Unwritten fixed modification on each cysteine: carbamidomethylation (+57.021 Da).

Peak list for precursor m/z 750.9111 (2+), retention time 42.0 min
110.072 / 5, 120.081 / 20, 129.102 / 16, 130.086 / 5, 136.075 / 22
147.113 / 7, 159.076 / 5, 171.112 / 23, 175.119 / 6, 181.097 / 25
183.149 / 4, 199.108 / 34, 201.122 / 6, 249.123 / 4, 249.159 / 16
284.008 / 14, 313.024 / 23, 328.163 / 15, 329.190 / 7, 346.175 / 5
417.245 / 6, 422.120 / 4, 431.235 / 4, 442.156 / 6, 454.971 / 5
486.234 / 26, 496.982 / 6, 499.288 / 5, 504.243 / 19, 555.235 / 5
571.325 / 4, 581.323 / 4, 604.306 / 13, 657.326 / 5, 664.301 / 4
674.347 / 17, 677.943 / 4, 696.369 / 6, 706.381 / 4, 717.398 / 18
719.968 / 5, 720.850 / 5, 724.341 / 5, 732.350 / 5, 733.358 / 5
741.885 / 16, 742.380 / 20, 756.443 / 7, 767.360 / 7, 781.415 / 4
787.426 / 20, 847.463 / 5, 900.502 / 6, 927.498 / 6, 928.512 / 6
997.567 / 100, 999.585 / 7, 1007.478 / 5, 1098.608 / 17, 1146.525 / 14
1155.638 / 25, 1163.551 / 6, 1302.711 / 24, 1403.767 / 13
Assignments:
147.113,y1
417.245,y4
674.347,y6
787.426,y7
900.502,y8
997.567,y9
499.288,y9²⁺
1098.608,y10
1155.638,y11
1302.711,y12
1403.767,y13
199.108,b2
346.175,b3
504.243,b5
129.102,y1-H2O
130.086,y1-NH3
201.122,y2-NH3
657.326,y6-NH3
181.097,b2-H2O
328.163,b3-H2O
486.234,b5-H2O
696.369,b7-H2O
171.112,a2
742.380,precursor-NH3²⁺
159.076,internal-GT
249.123,internal-TF
120.081,immonium F
Shortlist:
* PTFGTPLLQEAQAK 0.90
Modified residues: none | Molecular formula: C68H109N17O21 | Calculated monoisotopic mass: 1499.7984 Da | Precursor error: +6.2 ppm | Share of listed intensity explained: 62% | Backbone bonds with an ion: 10 of 13 | Taxon: Homo sapiens | Measured neutral mass: 1499.808 Da | Residues the ladder does not order: Q9-E10, A11-A13

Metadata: The sample was prepared from Homo sapiens. The data were collected using HCD fragmentation.